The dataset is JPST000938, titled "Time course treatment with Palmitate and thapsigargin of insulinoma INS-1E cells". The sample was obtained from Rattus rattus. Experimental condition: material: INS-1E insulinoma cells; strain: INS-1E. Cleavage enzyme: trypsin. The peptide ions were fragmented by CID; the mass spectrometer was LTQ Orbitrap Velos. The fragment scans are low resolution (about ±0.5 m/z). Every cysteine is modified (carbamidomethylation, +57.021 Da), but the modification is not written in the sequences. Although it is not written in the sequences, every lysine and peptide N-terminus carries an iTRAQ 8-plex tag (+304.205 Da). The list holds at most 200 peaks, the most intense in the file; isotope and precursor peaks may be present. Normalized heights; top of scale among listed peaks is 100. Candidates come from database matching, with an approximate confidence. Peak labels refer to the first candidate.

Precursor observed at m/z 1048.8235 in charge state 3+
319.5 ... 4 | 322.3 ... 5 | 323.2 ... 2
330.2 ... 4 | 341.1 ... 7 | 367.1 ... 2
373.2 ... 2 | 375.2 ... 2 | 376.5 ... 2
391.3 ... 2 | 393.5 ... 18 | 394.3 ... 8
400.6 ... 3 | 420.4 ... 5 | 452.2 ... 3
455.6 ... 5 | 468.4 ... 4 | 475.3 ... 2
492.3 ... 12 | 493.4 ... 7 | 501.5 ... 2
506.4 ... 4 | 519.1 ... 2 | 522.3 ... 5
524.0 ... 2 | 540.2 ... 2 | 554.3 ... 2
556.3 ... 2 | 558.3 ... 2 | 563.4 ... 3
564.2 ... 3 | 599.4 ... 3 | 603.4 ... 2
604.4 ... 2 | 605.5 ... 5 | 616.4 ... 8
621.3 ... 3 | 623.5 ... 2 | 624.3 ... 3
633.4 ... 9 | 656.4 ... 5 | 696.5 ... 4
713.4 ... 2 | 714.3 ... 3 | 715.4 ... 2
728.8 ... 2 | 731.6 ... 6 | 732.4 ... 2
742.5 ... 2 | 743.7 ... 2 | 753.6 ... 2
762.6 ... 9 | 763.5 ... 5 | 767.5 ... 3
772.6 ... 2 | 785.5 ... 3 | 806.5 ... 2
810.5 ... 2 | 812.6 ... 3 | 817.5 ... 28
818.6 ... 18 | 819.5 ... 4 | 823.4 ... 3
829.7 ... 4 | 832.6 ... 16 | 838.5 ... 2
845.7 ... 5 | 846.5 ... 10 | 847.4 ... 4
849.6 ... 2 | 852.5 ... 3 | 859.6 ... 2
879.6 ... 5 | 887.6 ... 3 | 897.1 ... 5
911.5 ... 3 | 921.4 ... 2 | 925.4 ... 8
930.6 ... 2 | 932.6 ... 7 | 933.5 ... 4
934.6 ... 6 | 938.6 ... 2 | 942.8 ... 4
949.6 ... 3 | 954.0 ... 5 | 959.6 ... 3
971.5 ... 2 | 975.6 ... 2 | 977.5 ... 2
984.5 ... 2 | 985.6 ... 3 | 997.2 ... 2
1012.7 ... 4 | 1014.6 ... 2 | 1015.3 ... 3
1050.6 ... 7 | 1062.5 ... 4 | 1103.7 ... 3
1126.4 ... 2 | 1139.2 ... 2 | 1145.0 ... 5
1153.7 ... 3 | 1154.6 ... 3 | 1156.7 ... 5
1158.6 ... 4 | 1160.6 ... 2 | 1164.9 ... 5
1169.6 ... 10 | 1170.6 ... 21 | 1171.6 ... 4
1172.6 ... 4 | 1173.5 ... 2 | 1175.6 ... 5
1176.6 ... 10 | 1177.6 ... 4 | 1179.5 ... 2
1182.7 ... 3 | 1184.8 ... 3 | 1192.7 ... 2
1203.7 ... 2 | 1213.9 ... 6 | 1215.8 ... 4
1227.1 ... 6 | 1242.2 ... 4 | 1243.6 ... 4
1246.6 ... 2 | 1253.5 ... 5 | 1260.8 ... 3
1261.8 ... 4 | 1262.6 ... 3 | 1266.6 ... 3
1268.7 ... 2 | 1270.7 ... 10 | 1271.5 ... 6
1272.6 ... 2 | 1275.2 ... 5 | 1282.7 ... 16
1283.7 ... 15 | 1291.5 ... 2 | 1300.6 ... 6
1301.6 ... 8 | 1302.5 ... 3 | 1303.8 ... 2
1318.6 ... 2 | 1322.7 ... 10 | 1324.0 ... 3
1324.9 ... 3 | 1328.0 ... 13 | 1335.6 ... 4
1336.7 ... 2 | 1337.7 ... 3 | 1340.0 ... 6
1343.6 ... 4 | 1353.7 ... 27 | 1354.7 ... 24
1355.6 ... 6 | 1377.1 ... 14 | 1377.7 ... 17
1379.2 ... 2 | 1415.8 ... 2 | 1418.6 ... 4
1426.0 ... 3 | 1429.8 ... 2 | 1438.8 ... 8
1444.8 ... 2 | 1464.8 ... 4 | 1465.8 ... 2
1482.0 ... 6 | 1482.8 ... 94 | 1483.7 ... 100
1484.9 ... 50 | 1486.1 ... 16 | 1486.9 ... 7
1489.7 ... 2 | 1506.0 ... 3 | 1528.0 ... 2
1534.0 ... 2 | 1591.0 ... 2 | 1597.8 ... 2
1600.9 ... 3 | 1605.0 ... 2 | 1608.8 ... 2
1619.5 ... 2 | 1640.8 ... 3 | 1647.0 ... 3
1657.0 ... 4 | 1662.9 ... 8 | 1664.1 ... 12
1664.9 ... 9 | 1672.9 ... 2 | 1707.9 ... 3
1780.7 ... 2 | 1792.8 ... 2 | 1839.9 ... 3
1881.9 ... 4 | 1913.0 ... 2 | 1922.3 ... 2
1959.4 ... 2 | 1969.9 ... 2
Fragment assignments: 322.3 y2, 375.2 y3-H2O, 393.5 y3, 492.3 y4, 633.4 b4, 762.6 b5, 763.5 b5 isotope, 817.5 y7, 818.6 y7 isotope, 925.4 b6, 932.6 y8, 933.5 y8 isotope, 1158.6 y10-NH3, 1169.6 b8, 1175.6 y10, 1270.7 b20 2+, 1282.7 b9, 1283.7 b9 isotope, 1322.7 y11, 1328.0 y23 2+, 1335.6 b10-H2O, 1336.7 b10-H2O isotope, 1353.7 b10, 1354.7 b10 isotope, 1377.1 b22 2+, 1482.8 b11, 1483.7 b11 isotope, 1486.1 b24 2+, 1662.9 y14, 1707.9 b13, 1969.9 b15
Best candidate: DAAAEYDELAEPQDFQDDPDIVAFR
ID confidence: very high, 99%
Mods: only the fixed ones; Formula: C131[13C]7H202N33[15N]O50; Calculated mass: 3143.4514 Da; Mass error: -0.9 ppm; Matched intensity: 43%; Backbone bonds with an ion: 18 of 24; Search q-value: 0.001; Residues whose order the peaks leave open: D1-A2, D7-E8, P12-Q13, Q16-D17, P19-D20